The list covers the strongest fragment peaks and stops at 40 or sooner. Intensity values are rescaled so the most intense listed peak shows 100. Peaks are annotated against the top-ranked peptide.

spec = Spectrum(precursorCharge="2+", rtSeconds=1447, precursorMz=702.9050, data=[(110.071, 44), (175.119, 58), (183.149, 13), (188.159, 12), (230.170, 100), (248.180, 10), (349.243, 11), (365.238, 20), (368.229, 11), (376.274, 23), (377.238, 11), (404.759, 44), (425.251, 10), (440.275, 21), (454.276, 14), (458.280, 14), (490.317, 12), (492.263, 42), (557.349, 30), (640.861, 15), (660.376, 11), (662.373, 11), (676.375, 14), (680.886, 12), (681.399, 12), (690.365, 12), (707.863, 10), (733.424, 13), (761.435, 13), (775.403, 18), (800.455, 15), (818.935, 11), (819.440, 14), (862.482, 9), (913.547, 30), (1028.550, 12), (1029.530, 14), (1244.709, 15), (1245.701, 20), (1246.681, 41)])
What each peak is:
m/z 175.12: y1
m/z 230.17: whole tag
m/z 349.24: a1
m/z 368.23: y3-NH3
m/z 377.24: b1
m/z 425.25: y4-NH3
m/z 492.26: b2
m/z 662.37: b4
m/z 761.44: b5
m/z 800.46: y8
m/z 862.48: b6
m/z 913.55: y9
Suggested sequence: (+229.16)-FDIGVTTGPIR
Reliability: 0.99
Formula: C61[13C]4H106N15[15N]O18
Explained intensity: 39%
Bonds covered: 7 of 10
Protein: Phosphomethylpyrimidine synthase (thiC, A0A3T1CE28)
Measured neutral mass: 1403.795 Da

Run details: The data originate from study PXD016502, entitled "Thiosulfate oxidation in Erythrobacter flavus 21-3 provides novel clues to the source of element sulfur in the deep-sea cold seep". The specimen is from Qipengyuania flava. Peptides were generated by digestion with trypsin. Spectra from Q Exactive Plus, fragmentation method HCD.